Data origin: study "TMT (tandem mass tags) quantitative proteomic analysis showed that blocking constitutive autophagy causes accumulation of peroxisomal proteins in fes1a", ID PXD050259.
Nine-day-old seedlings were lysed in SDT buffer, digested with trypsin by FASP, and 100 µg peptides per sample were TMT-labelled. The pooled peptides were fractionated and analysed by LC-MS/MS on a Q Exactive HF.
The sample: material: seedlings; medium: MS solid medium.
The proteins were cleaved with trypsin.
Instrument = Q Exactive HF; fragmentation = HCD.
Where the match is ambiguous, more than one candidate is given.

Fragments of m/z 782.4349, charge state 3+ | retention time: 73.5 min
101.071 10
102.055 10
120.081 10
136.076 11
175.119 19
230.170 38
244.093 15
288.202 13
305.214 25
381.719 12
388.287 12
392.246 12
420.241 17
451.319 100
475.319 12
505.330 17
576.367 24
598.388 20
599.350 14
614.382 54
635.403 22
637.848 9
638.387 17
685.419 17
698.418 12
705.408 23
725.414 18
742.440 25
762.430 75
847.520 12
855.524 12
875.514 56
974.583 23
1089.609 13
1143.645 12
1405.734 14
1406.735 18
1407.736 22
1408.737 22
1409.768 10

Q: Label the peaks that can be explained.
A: immonium Q (101.071) | immonium E (102.055) | immonium Y (136.076) | internal DQ (244.093) | tag ion (305.214) | b1 (392.246) | y1 (451.319) | b2 (505.330) | b3 (576.367) | y2 (614.382) | b4 (705.408) | y3-NH3 (725.414) | y3 (742.440) | b5 (762.430) | a6 (847.520) | y4 (855.524) | b6 (875.514) | b7 (974.583) | b8 (1089.609)

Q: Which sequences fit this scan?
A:
- [TMTpro]-SLAEGLVDQGSEIQYK[TMTpro] [99%]

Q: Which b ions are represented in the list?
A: b1, b2, b3, b4, b5, b6, b7 and b8.

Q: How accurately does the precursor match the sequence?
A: The theoretical m/z is 782.4330, which gives an error of +2.4 ppm.

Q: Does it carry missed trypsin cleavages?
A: None.

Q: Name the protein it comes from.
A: Prolycopene isomerase, chloroplastic (CRTISO, Q9M9Y8), residues 311 to 326 (other genes whose proteins hold it: 2).